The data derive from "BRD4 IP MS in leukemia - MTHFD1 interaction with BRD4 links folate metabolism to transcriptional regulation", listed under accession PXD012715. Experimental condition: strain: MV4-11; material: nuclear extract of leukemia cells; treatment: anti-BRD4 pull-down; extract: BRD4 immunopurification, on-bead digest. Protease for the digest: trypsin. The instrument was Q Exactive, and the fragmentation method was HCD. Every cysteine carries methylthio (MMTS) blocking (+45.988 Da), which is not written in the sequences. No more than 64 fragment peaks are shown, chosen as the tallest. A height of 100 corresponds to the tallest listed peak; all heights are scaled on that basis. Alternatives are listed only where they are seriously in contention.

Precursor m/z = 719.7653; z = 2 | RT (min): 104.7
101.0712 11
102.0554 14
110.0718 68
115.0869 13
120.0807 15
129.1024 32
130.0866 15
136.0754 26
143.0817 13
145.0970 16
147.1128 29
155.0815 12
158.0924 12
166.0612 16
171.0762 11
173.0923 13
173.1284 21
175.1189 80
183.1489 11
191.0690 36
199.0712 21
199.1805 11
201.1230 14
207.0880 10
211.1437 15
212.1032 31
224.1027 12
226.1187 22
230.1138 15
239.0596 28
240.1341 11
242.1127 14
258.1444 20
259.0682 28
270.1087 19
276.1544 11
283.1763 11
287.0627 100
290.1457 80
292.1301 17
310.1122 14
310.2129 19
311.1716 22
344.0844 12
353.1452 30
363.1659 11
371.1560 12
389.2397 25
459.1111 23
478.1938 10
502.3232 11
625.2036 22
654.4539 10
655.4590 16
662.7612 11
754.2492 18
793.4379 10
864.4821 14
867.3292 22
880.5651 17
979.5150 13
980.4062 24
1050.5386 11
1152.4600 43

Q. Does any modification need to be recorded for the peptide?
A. Modifications to report: none.

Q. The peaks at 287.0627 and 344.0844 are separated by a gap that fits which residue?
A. A gap of 57.0217 fits glycine (G), residue mass 57.0215.

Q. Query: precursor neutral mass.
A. 1437.516 Da [(m/z − 1.00728) × 2].

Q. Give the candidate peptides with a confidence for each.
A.
#1 CHGDLLECADDR	0.99

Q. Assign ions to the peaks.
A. 102.0554 = E immonium, 110.0718 = H immonium, 158.0924 = y(1)-NH3, 175.1189 = y(1), 259.0682 = a(2), 287.0627 = b(2), 290.1457 = y(2), 310.1122 = internal HGD, 344.0844 = b(3), 459.1111 = b(4), 625.2036 = y(5), 754.2492 = y(6), 867.3292 = y(7), 1152.4600 = y(10)

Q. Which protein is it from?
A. Albumin (ALB, P02768), residues 270 to 281; it is shared, with other genes numbering 1.